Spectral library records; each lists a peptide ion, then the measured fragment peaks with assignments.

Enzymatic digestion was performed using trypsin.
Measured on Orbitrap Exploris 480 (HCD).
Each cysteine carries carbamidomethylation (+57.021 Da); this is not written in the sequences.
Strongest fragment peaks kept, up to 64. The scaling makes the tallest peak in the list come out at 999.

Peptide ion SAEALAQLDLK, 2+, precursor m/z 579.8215
{101.071, 142} (immonium Q)
{102.055, 197} (immonium E)
{110.071, 142}
{120.081, 476}
{129.066, 124}
{129.102, 224} (y1-H2O)
{130.086, 96} (y1-NH3)
{131.081, 378} (a2)
{133.043, 159}
{136.076, 904}
{147.113, 232} (y1)
{157.133, 210}
{159.076, 417} (b2)
{173.128, 195}
{175.119, 263}
{183.113, 116}
{183.149, 149}
{185.129, 208}
{185.164, 124}
{187.144, 155}
{199.180, 370}
{201.087, 141}
{201.123, 392}
{203.118, 228}
{215.139, 241}
{221.128, 148}
{227.175, 135}
{229.118, 460}
{243.133, 116}
{249.160, 97}
{251.121, 200}
{255.145, 220}
{260.196, 108} (y2)
{288.119, 242} (b3)
{292.129, 121}
{322.187, 205}
{342.203, 106} (internal LDL)
{359.156, 177} (b4)
{375.231, 190}
{425.241, 150}
{490.261, 157}
{513.341, 119}
{551.402, 353}
{616.366, 140} (y5)
{619.304, 578}
{687.403, 454} (y6)
{705.381, 125}
{718.372, 764}
{731.397, 206}
{746.399, 108}
{763.405, 136}
{800.488, 293} (y7)
{819.419, 999}
{820.440, 101}
{823.505, 384}
{860.432, 103}
{861.432, 182}
{871.526, 308} (y8)
{879.446, 168}
{915.481, 96}
{932.488, 706}
{933.469, 139}
{1000.563, 180} (y9)
{1047.529, 316}
Match probability: 0.99

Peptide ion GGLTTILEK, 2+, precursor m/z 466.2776
{102.055, 27} (immonium E)
{110.071, 91}
{120.081, 187}
{129.102, 175} (y1-H2O)
{130.086, 157} (y1-NH3)
{141.102, 27}
{143.118, 999}
{147.099, 26}
{147.113, 292} (y1)
{157.133, 220}
{158.091, 27}
{159.076, 40}
{159.091, 33}
{171.112, 335}
{175.119, 96}
{185.129, 103}
{185.164, 39}
{187.071, 42}
{187.107, 25}
{187.144, 33}
{201.123, 48}
{215.138, 28}
{228.135, 47} (b3)
{229.117, 28}
{245.077, 31}
{246.180, 110}
{253.093, 67}
{274.188, 28}
{276.155, 41} (y2)
{300.157, 49}
{316.114, 46}
{329.180, 29} (b4)
{361.200, 123}
{366.175, 26}
{389.238, 51} (y3)
{403.228, 29}
{472.347, 26}
{474.282, 117}
{502.311, 44}
{508.177, 26}
{552.239, 34}
{556.291, 44}
{587.376, 32}
{588.379, 39}
{589.308, 262}
{603.369, 99} (y5)
{612.834, 53}
{623.279, 39}
{632.338, 27}
{640.235, 26}
{669.393, 26}
{688.375, 35}
{692.294, 90}
{704.417, 220} (y6)
{710.302, 94}
{724.438, 45}
{725.438, 57}
{752.318, 77}
{753.324, 82}
{796.483, 47}
{865.403, 55}
{866.405, 126}
{961.475, 30}
{965.466, 33}
Match probability: 0.99